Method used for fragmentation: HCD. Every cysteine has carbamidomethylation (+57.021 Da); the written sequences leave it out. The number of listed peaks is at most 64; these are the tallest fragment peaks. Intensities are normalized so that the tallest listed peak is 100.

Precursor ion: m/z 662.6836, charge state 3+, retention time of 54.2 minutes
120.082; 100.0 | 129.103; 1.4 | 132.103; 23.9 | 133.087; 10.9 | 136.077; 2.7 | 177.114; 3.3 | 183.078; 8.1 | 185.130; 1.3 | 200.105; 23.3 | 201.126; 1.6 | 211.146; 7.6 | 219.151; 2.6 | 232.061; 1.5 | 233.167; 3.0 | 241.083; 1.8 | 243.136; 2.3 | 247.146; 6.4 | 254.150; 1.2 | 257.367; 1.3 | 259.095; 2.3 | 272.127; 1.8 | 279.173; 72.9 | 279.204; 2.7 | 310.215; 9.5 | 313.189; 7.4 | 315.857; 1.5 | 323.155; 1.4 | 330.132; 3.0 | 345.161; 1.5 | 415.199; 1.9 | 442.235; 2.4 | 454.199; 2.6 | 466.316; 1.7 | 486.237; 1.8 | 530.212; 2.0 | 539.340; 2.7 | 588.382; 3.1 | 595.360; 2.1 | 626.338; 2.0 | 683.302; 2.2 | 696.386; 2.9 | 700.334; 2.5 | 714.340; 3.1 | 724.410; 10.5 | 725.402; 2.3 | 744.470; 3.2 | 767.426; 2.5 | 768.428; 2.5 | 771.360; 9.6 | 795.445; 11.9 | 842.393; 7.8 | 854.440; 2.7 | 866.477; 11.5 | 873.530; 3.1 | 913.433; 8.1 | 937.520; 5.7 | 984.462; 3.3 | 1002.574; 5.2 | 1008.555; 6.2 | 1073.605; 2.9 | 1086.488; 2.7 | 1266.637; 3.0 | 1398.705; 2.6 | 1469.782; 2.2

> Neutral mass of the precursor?
Neutral mass = 3 × (m/z − 1.00728) = 1985.029 Da.

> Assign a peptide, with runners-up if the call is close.
AQLEEEAAAAEERPLVFL (prob. 99%)

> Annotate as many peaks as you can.
  120.082 F immonium
  279.173 y2
  132.103 y1
  200.105 b2
  771.360 b7
  310.215 int. PLV
  913.433 b9
  183.078 b2-17
  842.393 b8
  211.146 int. PL
  313.189 b3
  247.146 int. VF
  1002.574 y8
  984.462 b10
  873.530 y7
  588.382 y5
  330.132 int. EEA
  1073.605 y9
  854.440 b16(2+)
  219.151 int. VF-28
  442.235 b4
  243.136 int. LE
  259.095 int. EE
  683.302 b6-17
  415.199 int. EER
  241.083 int. EE-18
  486.237 int. AEER
  272.127 int. EAA
  466.316 int. RPLV

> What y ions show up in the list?
y1, y2, y5, y7, y8 and y9.

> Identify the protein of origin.
Protein Mis18-alpha (MIS18A, Q9NYP9), residues 67 to 84.

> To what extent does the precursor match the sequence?
Expected m/z 662.6775; deviation +9.3 ppm.